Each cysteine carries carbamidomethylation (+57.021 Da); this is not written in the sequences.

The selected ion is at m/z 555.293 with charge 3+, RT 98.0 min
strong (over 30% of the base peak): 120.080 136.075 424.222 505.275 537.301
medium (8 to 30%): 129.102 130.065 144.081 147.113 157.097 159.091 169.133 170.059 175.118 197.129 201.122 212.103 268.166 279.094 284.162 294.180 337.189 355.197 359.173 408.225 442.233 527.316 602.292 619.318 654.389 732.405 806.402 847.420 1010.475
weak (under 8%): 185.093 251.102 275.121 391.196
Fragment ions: {"120.080": "immonium F", "129.102": "y1-H2O", "136.075": "immonium Y", "147.113": "y1", "157.097": "a2", "169.133": "internal PV-CO", "185.093": "b2", "197.129": "internal PV", "201.122": "internal SI", "212.103": "internal NP", "268.166": "internal PVA", "284.162": "b3", "294.180": "y2", "337.189": "b4-H2O", "355.197": "b4", "359.173": "internal PNF", "391.196": "y3-NH3", "408.225": "y3", "424.222": "y7 2+", "442.233": "b5", "505.275": "y4", "537.301": "b6-H2O", "602.292": "y5-NH3", "619.318": "y5", "654.389": "b7", "732.405": "y6", "847.420": "y7", "1010.475": "y8"}
Best hit: SPVASIVYDLNPNFK
Posterior probability: 0.99
PTMs: none
Theoretical neutral mass: 1662.8617 Da
Share of listed intensity explained: 83%
Backbone bonds with an ion: 12 of 14
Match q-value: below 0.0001
Order taken from the database: S1-P2, I6-V7

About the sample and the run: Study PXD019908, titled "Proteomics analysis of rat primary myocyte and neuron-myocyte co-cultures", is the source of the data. This one is from Rattus norvegicus. The protein sample was treated with trypsin for digestion. The mass spectrometer was Q Exactive.